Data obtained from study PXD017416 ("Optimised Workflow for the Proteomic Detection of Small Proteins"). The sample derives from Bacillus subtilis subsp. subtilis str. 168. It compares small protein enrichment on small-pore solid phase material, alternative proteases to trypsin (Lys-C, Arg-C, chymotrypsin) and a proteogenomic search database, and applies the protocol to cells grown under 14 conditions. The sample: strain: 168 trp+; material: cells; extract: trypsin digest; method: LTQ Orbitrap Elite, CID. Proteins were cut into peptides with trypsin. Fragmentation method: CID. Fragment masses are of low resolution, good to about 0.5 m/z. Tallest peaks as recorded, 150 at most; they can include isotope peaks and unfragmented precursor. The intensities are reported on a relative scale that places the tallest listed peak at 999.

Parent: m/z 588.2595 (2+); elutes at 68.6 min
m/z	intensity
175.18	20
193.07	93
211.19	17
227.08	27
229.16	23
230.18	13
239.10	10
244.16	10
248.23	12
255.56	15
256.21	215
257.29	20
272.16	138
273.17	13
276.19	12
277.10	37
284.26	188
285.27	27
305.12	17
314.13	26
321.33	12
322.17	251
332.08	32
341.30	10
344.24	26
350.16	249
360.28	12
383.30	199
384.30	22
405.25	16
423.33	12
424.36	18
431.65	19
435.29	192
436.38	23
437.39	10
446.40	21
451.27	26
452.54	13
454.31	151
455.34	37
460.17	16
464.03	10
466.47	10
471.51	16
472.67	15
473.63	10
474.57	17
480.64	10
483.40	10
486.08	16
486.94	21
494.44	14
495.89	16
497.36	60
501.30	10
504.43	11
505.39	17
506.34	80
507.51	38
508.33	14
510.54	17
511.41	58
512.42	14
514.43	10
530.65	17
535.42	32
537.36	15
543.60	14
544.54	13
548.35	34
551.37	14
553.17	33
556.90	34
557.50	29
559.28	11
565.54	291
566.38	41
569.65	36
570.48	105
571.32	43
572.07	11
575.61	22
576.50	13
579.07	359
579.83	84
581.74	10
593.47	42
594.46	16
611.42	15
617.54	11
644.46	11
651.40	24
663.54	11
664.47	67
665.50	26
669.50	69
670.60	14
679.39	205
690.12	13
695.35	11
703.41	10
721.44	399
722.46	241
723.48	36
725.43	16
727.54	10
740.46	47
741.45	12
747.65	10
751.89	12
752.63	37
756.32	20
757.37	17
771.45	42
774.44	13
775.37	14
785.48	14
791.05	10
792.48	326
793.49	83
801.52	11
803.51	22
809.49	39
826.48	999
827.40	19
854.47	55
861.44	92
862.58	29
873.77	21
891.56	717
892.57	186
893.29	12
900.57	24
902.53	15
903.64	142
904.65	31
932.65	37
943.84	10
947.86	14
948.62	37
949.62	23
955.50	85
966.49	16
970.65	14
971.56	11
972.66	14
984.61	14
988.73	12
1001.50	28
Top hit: [+57.0215]-YEFNNEFR [moderate, 70%]
Observed mass: 1174.504 Da
Peaks accounted for:
- y3, 451.27
- y5, 679.39
- y6, 826.48
- y7, 955.50
- b2, 350.16
- b3, 497.36
- b6, 854.47
- b7, 1001.50
- y4-NH3, 548.35
- y6-NH3, 809.49
- a1, 193.07
- a2 or y2, 322.17
- p-H2O(2+), 579.07
- y6 M+1, 827.40